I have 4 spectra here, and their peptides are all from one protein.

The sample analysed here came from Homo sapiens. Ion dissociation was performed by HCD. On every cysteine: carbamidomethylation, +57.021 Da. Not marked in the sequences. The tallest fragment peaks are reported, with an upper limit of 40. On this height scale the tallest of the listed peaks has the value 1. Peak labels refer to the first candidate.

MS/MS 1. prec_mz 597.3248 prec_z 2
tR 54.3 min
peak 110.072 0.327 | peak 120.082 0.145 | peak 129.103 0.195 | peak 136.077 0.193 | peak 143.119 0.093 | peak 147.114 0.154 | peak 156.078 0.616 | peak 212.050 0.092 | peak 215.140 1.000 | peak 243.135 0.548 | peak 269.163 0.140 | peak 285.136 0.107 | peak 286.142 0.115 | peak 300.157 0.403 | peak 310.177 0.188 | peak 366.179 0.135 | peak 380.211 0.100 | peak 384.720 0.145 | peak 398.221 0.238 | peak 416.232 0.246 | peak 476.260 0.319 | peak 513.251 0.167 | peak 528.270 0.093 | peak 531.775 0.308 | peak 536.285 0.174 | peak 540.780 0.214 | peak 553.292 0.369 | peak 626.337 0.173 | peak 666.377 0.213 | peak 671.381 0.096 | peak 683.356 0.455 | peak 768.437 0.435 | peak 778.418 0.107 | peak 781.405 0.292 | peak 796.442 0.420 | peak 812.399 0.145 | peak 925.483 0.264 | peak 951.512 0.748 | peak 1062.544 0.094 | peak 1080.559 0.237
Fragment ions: 215.140 -> a2; 951.512 -> y8; 156.078 -> y1; 243.135 -> b2; 300.157 -> b3; 553.292 -> y4; 110.072 -> imm(H); 476.260 -> y8++; 531.775 -> y9-H2O++; 781.405 -> y6; 925.483 -> b8; 416.232 -> y3; 398.221 -> y3-H2O; 1080.559 -> y9; 540.780 -> y9++; 666.377 -> y5; 513.251 -> int. DIHF; 120.082 -> imm(F); 269.163 -> y2; 366.179 -> int. DIH; 286.142 -> int. GLD; 285.136 -> int. HF; 778.418 -> b7; 1062.544 -> y9-H2O; 528.270 -> b5
Call: IEGLDIHFIH
Certainty: 99%

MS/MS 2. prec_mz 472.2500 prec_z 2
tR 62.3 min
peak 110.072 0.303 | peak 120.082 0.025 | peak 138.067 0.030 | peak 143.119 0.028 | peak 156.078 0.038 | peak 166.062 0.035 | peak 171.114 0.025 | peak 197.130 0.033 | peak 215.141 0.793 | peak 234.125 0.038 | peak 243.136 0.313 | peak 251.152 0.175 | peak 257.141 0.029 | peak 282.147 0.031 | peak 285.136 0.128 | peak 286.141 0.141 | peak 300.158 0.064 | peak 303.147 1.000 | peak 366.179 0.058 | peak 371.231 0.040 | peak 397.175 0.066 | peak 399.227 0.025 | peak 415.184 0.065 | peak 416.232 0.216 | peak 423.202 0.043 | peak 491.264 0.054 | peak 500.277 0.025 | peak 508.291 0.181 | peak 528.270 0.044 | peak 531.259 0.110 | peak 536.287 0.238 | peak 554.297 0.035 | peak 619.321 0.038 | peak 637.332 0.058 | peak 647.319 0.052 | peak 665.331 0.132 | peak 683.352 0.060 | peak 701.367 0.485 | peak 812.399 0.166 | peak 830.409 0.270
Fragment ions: 303.147 -> y2; 215.141 -> a2; 701.367 -> y6; 243.136 -> b2; 110.072 -> imm(H); 830.409 -> y7; 416.232 -> y3; 251.152 -> int. IH; 812.399 -> y7-H2O; 286.141 -> int. GLD; 285.136 -> y2-H2O; 531.259 -> y4; 415.184 -> int. EGLD; 300.158 -> b3; 683.352 -> y6-H2O; 366.179 -> int. DIH; 528.270 -> b5; 282.147 -> b3-H2O; 143.119 -> int. GL-CO; 120.082 -> imm(F); 171.114 -> int. GL; 500.277 -> a5; 399.227 -> int. GLDI
Call: IEGLDIHF
Certainty: 99%

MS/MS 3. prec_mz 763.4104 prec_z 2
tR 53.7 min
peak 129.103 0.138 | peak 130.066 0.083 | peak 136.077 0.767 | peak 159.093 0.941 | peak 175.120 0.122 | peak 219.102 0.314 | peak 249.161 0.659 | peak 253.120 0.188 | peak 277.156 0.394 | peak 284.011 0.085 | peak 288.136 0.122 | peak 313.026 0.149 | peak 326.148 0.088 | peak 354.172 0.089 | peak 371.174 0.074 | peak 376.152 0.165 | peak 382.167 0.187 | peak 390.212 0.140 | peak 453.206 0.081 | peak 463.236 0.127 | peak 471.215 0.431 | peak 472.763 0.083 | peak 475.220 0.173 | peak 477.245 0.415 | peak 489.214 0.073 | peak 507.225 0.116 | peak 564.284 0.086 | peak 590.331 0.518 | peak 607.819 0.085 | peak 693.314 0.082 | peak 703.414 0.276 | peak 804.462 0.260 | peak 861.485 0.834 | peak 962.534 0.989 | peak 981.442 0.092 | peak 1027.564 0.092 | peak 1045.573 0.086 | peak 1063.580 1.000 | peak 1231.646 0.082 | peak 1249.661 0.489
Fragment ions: 1063.580 -> y10; 962.534 -> y9; 159.093 -> imm(W); 861.485 -> y8; 136.077 -> imm(Y); 249.161 -> a2; 590.331 -> y5; 1249.661 -> y11; 477.245 -> y4; 277.156 -> b2; 703.414 -> y6; 804.462 -> y7; 390.212 -> y3; 463.236 -> b3; 175.120 -> y1; 288.136 -> int. WT; 564.284 -> b4; 1045.573 -> y10-H2O; 472.763 -> y9-H2O++; 1231.646 -> y11-H2O
Call: LYWTTGTIISSQR
Certainty: 99%

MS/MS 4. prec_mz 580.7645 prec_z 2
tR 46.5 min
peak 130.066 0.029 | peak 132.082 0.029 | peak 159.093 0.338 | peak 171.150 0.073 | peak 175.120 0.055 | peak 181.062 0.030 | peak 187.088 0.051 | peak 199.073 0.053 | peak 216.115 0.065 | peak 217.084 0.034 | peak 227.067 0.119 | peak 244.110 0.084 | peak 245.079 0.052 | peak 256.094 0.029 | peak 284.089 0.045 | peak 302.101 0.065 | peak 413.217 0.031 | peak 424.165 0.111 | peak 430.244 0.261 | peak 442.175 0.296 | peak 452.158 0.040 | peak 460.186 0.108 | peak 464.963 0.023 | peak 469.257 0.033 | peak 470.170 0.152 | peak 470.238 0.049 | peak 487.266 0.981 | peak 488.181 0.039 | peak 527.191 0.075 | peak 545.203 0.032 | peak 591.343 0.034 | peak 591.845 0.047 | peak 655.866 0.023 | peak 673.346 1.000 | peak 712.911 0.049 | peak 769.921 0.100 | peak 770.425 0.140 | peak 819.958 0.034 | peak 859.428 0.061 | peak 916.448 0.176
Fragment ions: 673.346 -> y6; 487.266 -> y5; 159.093 -> imm(W); 430.244 -> y4; 916.448 -> y8; 470.170 -> b4-H2O; 227.067 -> b2-H2O; 460.186 -> a4; 244.110 -> int. GW; 302.101 -> b3; 216.115 -> int. GW-CO; 859.428 -> y7; 175.120 -> y1; 245.079 -> b2; 470.238 -> y5-NH3; 284.089 -> b3-H2O; 488.181 -> b4; 217.084 -> a2; 469.257 -> y5-H2O; 413.217 -> y4-NH3
Call: EDGWWGPGTR
Certainty: 99%

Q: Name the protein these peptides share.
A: Epoxide hydrolase 1 (EPHX1, P07099).

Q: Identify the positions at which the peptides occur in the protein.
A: EDGWWGPGTR (30-39), IEGLDIHF (120-127), IEGLDIHFIH (120-129), LYWTTGTIISSQR (360-372).

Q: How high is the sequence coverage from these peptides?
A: Coverage by residue: 33 of 455 (7%).